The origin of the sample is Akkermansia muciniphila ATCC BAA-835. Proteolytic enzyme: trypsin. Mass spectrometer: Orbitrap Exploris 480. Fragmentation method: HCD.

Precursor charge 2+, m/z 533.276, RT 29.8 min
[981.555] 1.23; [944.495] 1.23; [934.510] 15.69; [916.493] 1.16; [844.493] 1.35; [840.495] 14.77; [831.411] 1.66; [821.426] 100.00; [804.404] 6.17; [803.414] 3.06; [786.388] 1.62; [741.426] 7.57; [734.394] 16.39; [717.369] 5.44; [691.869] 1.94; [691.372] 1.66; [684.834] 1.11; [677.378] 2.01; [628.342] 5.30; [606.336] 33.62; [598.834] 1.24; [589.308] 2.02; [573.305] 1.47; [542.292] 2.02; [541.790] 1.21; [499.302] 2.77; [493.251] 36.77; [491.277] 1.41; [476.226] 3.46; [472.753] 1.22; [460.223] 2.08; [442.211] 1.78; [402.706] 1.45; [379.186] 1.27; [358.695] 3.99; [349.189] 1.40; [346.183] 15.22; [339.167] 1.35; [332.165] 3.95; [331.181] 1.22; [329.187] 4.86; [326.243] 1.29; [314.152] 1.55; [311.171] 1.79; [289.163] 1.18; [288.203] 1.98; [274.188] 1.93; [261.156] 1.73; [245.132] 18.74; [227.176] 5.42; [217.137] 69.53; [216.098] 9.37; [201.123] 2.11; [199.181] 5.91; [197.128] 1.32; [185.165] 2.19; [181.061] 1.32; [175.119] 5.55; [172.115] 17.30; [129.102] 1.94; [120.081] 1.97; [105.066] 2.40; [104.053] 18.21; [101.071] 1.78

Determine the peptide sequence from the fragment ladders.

A neutral mass of 1064.537 Da follows from the precursor at m/z 533.276 with charge 2+.

y series, C-terminal end first, starting from the mass of water plus a proton (19.018):
y1 175.119: +156.101 = R
y2 289.163: +114.044 = N
y3 346.183: +57.020 = G
y4 493.251: +147.068 = F
y5 606.336: +113.085 = L/I
y6 734.394: +128.058 = Q
y7 821.426: +87.032 = S
y8 934.510: +113.084 = L/I
Going from the last y ion to the whole peptide (MH+): 131.03 = M

b series, read from the N-terminus, beginning at a proton (1.007):
b2 245.132: +244.125 = a mass that would fit F + P, or L/I + M
b3 332.165: +87.033 = S
b4 460.223: +128.058 = Q
b5 573.305: +113.082 = L/I

MLSQLFGNR matches; calculated mass 1064.544 Da. The steps do not tell L from I, so the letters chosen there are not shown by the ladders.

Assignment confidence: 90%
Matched peaks: 821.43: y7, 217.14: a2, 493.25: y4, 606.34: y5, 245.13: b2, 104.05: M immonium, 734.39: y6, 934.51: y8, 346.18: y3, 216.10: internal SQ, 804.40: y7-NH3, 175.12: y1, 717.37: y6-NH3, 332.17: b3, 476.23: y4-NH3, 803.41: y7-H2O, 201.12: internal LS, 460.22: b4, 589.31: y5-NH3, 120.08: F immonium, 101.07: Q immonium, 442.21: b4-H2O, 314.15: b3-H2O, 573.31: b5, 402.71: y7-NH3^2+, 289.16: y2, 916.49: y8-H2O
Further peaks fit a co-eluting peptide: IIVIEINPR/2 at m/z 533.84, with 227.18: b2, 326.24: b3, 499.30: y4, 628.34: y5, 741.43: y6, 840.50: y7